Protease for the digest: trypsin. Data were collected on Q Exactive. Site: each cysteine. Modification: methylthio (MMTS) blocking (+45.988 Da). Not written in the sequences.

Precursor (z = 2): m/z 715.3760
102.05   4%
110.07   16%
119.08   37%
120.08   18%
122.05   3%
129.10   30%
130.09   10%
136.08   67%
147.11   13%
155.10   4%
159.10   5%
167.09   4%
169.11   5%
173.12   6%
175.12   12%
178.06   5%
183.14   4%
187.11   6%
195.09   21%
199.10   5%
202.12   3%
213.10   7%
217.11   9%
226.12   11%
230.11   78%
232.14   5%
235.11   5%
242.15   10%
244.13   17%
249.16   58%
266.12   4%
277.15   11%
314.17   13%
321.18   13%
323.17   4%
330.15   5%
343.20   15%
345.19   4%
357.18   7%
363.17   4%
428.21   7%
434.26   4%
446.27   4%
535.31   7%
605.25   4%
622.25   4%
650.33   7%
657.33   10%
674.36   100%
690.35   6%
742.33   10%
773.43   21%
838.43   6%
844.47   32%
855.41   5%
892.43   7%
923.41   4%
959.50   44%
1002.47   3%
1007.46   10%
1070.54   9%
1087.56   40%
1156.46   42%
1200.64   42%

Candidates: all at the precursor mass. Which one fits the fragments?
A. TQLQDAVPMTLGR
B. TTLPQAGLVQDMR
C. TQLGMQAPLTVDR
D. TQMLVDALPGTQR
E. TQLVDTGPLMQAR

Answer: A
The number of matched b and y ions is 11 for A, 1 for B, 5 for C, 4 for D and 5 for E.

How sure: very strong, 99%
Peak assignments: 674.36 -> y6, 230.11 -> b2, 959.50 -> y9, 1200.64 -> y11, 1087.56 -> y10, 844.47 -> y8, 773.43 -> y7, 343.20 -> b3, 175.12 -> y1, 242.15 -> QL internal, 657.33 -> y6-NH3, 1070.54 -> y10-NH3, 428.21 -> LQDA internal, 357.18 -> LQD internal, 232.14 -> y2, 446.27 -> y4, 202.12 -> a2